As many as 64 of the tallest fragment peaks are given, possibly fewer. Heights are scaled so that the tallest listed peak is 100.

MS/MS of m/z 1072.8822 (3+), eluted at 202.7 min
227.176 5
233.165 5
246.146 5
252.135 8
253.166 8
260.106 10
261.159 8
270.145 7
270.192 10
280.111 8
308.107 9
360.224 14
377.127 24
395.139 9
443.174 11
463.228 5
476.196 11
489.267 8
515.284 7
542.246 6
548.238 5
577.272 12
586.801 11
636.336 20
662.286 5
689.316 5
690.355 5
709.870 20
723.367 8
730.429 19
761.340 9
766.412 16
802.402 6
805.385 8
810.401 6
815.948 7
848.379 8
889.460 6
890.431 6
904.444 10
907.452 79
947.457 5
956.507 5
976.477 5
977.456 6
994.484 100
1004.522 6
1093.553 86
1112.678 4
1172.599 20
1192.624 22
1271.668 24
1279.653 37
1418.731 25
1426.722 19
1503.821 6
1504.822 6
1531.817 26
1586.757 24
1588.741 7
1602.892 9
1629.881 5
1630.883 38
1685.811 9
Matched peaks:
360.224,y3 +NVK
489.267,y4 +E
636.336,y5 +F
723.367,y6 +S
810.401,y7 +S
907.452,y8 +P
994.484,y9 +S
1093.553,y10 +V
1192.624,y11 +V
1279.653,y12 +S
1426.722,y13 +F
1586.757,y14 +C[+57.0215]
1685.811,y15 +V
270.192,b2 +LR
730.429,b6
1172.599,b10
586.801,b10 2+
1271.668,b11 +V
1418.731,b12 +F
709.870,b12 2+
1531.817,b13 +L
766.412,b13 2+
1630.883,b14 +V
815.948,b14 2+
890.431,y8-NH3
976.477,y9-H2O
977.456,y9-NH3
253.166,b2-NH3
1503.821,a13
1602.892,a14
233.165,internal-FL-CO
260.106,internal-VC[+57.0215]
261.159,internal-FL
280.111,internal-C[+57.0215]F-CO
308.107,internal-C[+57.0215]F
377.127,internal-C[+57.0215]FS-H2O
395.139,internal-C[+57.0215]FS
443.174,internal-PQ[+0.9840]TD
542.246,internal-PQ[+0.9840]TDV
548.238,internal-PSSFE
689.316,internal-PQ[+0.9840]TDVF
1504.822,a13 isotope
Peptide candidates:
- LRPLSYPQ[+0.9840]TDVFLVC[+57.0215]FSVVSPSSFENVK - probable
Chemical formula: C148H226N34O44S | Mass error: +1.1 ppm | Cleavages seen: 18 of 27 | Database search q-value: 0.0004 | From protein: Cell division control protein 42 homolog (CDC42, A0A674HP54) | Location: 67-94 | Taxon: Taeniopygia guttata | Order taken from the database: L1-R2, P3-Y6, P7-D10, N26-K28

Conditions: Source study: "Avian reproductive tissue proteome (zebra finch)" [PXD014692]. organism=Taeniopygia guttata. The sample: run type: fraction series; extract: RIPA buffer protein extract, SDS-PAGE in-gel tryptic digest. Proteins were digested with trypsin. These are HCD spectra acquired on Q Exactive.